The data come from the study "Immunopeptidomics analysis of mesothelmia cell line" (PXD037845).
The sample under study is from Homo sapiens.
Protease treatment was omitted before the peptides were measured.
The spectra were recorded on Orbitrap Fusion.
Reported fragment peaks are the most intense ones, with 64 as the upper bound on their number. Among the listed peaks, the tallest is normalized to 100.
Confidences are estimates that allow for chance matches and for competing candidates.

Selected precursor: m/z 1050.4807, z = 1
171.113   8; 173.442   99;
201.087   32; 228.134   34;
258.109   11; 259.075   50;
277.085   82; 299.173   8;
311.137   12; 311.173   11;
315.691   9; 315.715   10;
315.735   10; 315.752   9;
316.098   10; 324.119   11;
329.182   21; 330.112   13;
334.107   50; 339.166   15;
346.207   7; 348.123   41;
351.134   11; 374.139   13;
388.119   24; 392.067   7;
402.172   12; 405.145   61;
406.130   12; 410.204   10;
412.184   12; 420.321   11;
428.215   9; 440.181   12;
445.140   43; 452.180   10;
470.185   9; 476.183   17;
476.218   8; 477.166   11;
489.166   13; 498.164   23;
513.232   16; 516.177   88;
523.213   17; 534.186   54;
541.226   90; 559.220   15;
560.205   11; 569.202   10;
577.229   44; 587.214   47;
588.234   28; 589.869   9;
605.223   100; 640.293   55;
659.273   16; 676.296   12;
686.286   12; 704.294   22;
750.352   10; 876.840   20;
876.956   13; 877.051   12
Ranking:
* AEM(+15.99)EGAVQSI, probability 99%
Modifications: oxidation on M3
Theoretical neutral mass: 1049.4699 Da
Mass error: +3.3 ppm
Matched intensity: 54%
Protein: Caveolae-associated protein 1 (CAVIN1, Q6NZI2)
Species: Homo sapiens
Neutral mass: 1049.473 Da
Stretches of unproven order: A1-E2, Q8-I10
What each peak is:
- b2, 201.087
- internal GAV, 228.134
- internal EGA, 258.109
- internal AVQ, 299.173
- internal M(+15.99)EG-18, 316.098
- y3-18, 329.182
- internal M(+15.99)EG, 334.107
- b3, 348.123
- internal EM(+15.99)E-18, 388.119
- internal M(+15.99)EGA, 405.145
- internal EM(+15.99)E, 406.130
- b5-64, 470.185
- b4, 477.166
- b5-18, 516.177
- b5, 534.186
- b6-64, 541.226
- a6, 577.229
- b6-18, 587.214
- b6, 605.223
- b7-64, 640.293
- a7, 676.296
- b7-18, 686.286
- b7, 704.294